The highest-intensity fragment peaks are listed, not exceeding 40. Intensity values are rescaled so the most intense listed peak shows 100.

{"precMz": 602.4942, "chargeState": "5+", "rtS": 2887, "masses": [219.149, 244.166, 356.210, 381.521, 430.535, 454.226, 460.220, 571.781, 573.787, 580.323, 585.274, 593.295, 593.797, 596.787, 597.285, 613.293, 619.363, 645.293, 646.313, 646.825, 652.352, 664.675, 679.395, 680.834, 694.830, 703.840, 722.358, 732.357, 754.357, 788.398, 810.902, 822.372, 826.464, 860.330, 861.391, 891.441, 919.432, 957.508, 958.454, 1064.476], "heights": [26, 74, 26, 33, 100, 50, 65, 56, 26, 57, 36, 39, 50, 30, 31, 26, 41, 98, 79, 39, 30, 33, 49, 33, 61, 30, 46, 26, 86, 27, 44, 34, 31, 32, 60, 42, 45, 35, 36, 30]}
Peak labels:
244.166	y2+
381.521	b9+++
430.535	b10+++
571.781	b9++
596.787	y9++
597.285	y9++ isotope
645.293	b10++
646.313	y10++
694.830	b11++
703.840	y11++
722.358	y12-CH4SO++
754.357	y12++
788.398	y6+
810.902	y13++
1064.476	y8+
ID: IKAFDRHC[+57.0215]NM[+15.9949]VLTDVKEM[+15.9949]WTEQPK - good, 90%
Modified residues: carbamidomethylation on C8, oxidation on M10 and oxidation on M18; Elemental formula: C130H206N36O40S3; Monoisotopic mass: 3007.4354 Da; Error: -0.3 ppm; Bond coverage: 10 of 23; Source protein: Small nuclear ribonucleoprotein Sm D2 (SmD2, D7FW42); Taxon: Ectocarpus siliculosus; Order not fixed by the main ion series: I1-N9, E17-M18, W19-Q22, P23-K24

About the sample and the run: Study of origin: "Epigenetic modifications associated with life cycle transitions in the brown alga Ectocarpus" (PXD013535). The material is from Ectocarpus siliculosus. Recorded for this sample: strain: Ec32; material: histones from isolated nuclei; extract: acid-extracted histones, SDS-PAGE gel band, protease digest. Enzyme used for proteolysis: trypsin. Precursors were fragmented using HCD; instrument: Q Exactive HF-X.